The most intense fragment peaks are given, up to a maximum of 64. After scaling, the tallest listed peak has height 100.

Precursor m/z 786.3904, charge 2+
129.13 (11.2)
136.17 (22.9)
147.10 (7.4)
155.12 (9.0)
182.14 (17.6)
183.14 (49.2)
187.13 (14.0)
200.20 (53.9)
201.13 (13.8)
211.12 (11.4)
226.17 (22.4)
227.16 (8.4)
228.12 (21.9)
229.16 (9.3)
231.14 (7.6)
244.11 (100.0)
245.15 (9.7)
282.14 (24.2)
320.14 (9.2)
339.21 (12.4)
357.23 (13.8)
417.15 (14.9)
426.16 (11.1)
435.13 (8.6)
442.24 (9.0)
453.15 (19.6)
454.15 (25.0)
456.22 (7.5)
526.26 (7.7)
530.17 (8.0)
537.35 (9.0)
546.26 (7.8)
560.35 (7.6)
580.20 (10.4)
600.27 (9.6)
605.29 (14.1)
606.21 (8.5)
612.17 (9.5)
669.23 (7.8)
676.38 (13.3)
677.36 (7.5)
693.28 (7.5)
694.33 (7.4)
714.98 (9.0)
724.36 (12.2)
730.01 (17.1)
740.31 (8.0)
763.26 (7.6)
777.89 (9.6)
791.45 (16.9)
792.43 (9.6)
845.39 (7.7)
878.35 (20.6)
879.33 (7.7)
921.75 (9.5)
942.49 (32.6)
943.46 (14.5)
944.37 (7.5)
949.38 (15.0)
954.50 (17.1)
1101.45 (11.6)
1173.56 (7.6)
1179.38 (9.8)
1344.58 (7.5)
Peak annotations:
  147.10 y1 +K
  244.11 y2 +P
  357.23 y3 +L
  605.29 y5 +FT
  676.38 y6 +A
  791.45 y7 +D
  954.50 y8 +Y
  1101.45 y9 +F
  1344.58 y12 +AGD
  228.12 b2 +QV
  129.13 y1-H2O
  226.17 y2-H2O
  211.12 b2-NH3
  282.14 b3-NH3
  453.15 b5-H2O
  454.15 b5-NH3
  600.27 b6-H2O
  763.26 b7-H2O
  878.35 b8-H2O
  949.38 b9-H2O
  200.20 a2
  339.21 y3-H2O or b4-NH3
  136.17 Imm-Y
  677.36 y6+i
  792.43 y7+i
Call: QVAGDFYDAFTLPK (99%)
Elemental formula: C74H106N16O22
Precursor mass error: -0.3 ppm
Explained intensity: 53%
Cleavages seen: 9 of 13
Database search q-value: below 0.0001
Protein's organism: Trichodesmium erythraeum
Measured neutral mass: 1570.766 Da
Order not fixed by the main ion series: Q1-V2, A3-D5, F10-T11

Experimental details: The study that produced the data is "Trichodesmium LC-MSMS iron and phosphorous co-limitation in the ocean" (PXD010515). The sample is from Trichodesmium erythraeum IMS101. Recorded for this sample: strain: IMS101. Proteolytic enzyme: trypsin. Instrument used: Orbitrap Fusion. Low-resolution MS/MS; allow 0.5 m/z on fragment masses.